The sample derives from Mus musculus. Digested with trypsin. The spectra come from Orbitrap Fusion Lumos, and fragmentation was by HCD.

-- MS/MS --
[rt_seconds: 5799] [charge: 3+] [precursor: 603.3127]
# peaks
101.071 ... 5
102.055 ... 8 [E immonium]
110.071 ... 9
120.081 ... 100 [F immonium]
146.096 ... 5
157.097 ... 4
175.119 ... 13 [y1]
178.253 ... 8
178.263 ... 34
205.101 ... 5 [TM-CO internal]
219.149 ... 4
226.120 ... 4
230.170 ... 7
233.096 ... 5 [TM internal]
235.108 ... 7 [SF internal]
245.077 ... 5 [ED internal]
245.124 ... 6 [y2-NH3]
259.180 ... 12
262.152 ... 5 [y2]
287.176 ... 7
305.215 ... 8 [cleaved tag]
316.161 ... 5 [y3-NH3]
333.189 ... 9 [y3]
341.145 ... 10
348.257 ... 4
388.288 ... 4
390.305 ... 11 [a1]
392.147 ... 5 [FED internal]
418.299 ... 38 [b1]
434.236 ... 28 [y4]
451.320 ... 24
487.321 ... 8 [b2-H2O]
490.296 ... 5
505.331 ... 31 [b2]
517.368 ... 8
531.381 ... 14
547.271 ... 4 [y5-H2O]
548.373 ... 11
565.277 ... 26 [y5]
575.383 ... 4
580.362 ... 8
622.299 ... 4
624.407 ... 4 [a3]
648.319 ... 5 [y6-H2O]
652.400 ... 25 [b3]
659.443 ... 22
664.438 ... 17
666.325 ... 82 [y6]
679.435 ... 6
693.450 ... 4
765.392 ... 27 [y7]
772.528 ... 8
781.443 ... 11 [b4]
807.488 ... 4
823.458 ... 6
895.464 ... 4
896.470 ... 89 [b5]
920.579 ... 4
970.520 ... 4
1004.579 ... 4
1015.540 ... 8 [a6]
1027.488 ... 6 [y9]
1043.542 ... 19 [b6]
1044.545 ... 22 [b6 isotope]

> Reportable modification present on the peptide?
Yes, this peptide has a TMTpro tag on the N-terminus.

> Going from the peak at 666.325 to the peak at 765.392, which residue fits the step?
The residue matching the gap of 99.067 is valine (V), residue mass 99.068.

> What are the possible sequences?
(+304.21)-LSFEDFVTMTASR (99%)

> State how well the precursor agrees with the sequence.
Calculated m/z: 603.3122; error: +0.9 ppm.

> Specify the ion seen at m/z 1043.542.
The ion b6 accounts for m/z 1043.542: the first 6 residues (LSFEDF), charge 1+.

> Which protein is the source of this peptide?
Peflin (Pef1, Q8BFY6), residues 261 to 273.